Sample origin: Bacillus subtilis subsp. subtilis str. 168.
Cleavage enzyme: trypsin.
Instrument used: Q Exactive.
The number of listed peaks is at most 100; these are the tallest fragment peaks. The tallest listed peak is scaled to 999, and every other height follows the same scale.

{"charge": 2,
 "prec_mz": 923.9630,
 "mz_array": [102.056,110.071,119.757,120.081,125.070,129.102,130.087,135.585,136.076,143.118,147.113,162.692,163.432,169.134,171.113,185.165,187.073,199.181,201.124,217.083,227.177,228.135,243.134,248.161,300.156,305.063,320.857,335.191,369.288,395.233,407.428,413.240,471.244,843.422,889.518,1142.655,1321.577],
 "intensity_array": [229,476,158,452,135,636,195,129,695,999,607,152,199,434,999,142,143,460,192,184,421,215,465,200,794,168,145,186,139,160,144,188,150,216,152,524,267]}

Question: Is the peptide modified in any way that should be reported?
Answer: No.

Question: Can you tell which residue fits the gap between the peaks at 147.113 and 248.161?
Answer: The separation is 101.048, consistent with threonine (T) at residue mass 101.048.

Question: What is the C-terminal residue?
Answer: K = lysine.

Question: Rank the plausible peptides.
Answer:
#1 GIELIEYADTYMLSTK [0.99]

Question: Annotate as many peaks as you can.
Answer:
immonium E: 102.056
y1-H2O: 129.102
y1-NH3: 130.087
immonium Y: 136.076
a2: 143.118
y1: 147.113
b2: 171.113
internal AD: 187.073
internal LI-CO: 199.181
internal LS: 201.124
internal DT: 217.083
internal LI: 227.177
internal IE: 243.134
y2: 248.161
b3: 300.156
y3: 335.191
b4-H2O: 395.233
b4: 413.240
y7: 843.422

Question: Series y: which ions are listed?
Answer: y1, y2, y3 and y7.

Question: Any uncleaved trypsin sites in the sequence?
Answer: The peptide contains none.